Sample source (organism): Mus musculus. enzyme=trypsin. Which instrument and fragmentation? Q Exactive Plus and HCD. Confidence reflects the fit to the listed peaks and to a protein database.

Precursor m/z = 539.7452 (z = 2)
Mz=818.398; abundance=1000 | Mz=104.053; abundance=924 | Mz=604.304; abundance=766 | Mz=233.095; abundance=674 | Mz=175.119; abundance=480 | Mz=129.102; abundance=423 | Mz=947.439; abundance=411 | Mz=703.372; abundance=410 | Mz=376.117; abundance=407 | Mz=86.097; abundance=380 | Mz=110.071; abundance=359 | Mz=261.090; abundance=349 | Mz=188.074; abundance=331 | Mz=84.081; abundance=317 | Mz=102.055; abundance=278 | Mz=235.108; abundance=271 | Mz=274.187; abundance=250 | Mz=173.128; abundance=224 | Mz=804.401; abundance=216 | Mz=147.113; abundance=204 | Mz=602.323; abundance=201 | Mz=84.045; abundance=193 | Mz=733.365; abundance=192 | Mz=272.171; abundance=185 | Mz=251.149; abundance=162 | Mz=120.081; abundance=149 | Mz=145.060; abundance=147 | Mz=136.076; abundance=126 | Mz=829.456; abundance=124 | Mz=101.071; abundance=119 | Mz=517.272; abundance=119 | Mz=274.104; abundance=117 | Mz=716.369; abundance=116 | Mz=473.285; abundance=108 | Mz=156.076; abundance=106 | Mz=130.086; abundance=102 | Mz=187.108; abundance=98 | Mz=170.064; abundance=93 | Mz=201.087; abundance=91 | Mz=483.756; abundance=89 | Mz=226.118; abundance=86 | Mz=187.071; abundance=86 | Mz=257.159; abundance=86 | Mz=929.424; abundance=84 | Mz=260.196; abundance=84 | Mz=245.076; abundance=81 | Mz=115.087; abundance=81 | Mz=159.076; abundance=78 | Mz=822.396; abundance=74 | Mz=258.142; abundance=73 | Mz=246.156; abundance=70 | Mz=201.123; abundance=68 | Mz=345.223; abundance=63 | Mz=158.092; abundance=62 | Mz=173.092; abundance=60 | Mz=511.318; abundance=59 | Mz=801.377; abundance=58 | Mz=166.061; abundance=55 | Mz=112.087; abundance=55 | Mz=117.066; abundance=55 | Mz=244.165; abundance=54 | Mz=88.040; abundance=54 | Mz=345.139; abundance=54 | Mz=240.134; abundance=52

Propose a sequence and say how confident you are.
#1 MEDVSNEVR - high

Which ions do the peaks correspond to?
84.045 (imm. E-H2O), 88.040 (imm. D), 102.055 (imm. E), 104.053 (imm. M), 112.087 (imm. R-NH3), 158.092 (y(1)-NH3), 175.119 (y(1)), 187.108 (int. VS), 233.095 (a(2)), 245.076 (int. ED), 257.159 (y(2)-NH3), 261.090 (b(2)), 274.187 (y(2)), 376.117 (b(3)), 517.272 (y(4)), 604.304 (y(5)), 703.372 (y(6)), 801.377 (y(7)-NH3), 818.398 (y(7)), 929.424 (y(8)-H2O), 947.439 (y(8))

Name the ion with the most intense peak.
Peak at m/z 818.398, assigned y(7): the last 7 residues (DVSNEVR), charge 1+.

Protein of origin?
Versican core protein (Vcan, E9PYH0), residues 2277 to 2285.